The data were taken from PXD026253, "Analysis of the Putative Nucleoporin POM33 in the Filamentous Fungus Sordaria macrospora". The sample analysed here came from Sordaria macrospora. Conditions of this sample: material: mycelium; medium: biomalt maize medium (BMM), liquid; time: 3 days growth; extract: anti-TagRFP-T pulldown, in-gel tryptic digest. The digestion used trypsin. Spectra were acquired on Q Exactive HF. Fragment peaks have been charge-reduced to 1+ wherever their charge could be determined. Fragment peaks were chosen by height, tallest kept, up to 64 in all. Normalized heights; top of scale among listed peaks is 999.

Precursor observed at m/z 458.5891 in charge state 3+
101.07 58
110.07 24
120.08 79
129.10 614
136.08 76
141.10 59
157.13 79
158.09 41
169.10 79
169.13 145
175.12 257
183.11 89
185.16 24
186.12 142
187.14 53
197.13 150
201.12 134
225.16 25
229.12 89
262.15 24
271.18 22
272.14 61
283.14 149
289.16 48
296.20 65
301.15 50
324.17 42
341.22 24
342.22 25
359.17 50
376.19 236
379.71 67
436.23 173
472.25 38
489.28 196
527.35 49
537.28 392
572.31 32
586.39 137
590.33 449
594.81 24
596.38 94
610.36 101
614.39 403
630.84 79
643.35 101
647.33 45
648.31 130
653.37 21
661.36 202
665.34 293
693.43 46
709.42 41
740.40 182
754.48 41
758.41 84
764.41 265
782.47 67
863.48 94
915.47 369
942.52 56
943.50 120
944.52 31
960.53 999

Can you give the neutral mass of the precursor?
First m/z − 1.00728, then × 3: 1372.745 Da.

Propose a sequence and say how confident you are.
LDGKPVVQTFNR
Certainty: 0.99

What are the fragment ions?
immonium Q 101.07 | immonium F 120.08 | y1-NH3 158.09 | internal PV-CO 169.13 | y1 175.12 | internal GK 186.12 | internal PV 197.13 | a2 201.12 | b2 229.12 | y2-NH3 272.14 | y2 289.16 | internal PVV 296.20 | internal DGK 301.15 | y5-H2O 2+ 324.17 | y3 436.23 | y8-NH3 2+ 472.25 | y4 537.28 | b6 610.36 | y11 2+ 630.84 | y5-H2O 647.33 | y5-NH3 648.31 | y5 665.34 | b7 709.42 | y6 764.41 | y7 863.48 | y8-H2O 942.52 | y8-NH3 943.50 | y8 960.53